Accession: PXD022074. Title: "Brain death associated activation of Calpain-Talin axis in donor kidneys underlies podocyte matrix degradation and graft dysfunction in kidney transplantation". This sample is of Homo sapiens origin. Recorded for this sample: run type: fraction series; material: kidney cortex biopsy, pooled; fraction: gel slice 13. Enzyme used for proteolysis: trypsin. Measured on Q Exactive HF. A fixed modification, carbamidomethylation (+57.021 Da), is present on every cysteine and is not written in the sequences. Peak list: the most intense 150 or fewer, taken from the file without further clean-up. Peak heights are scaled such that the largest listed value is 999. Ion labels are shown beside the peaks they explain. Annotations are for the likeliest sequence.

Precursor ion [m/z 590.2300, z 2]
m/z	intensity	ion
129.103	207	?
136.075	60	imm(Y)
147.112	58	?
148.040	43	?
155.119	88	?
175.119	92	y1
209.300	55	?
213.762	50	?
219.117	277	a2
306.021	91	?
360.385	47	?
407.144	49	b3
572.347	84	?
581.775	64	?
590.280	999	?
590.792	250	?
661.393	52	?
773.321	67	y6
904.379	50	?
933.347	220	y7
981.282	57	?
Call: M[+15.9949]VCSSTCYR (confidence 0.90)
Mods: oxidation on M1
Formula: C45H74N14O17S3
Monoisotopic mass: 1178.4519 Da
Error: -5.4 ppm
Protein match: Serine--tRNA ligase, mitochondrial (SARS2, Q9NP81)
Taxon: Homo sapiens
Residues the ladder does not order: M1-V2, S4-Y8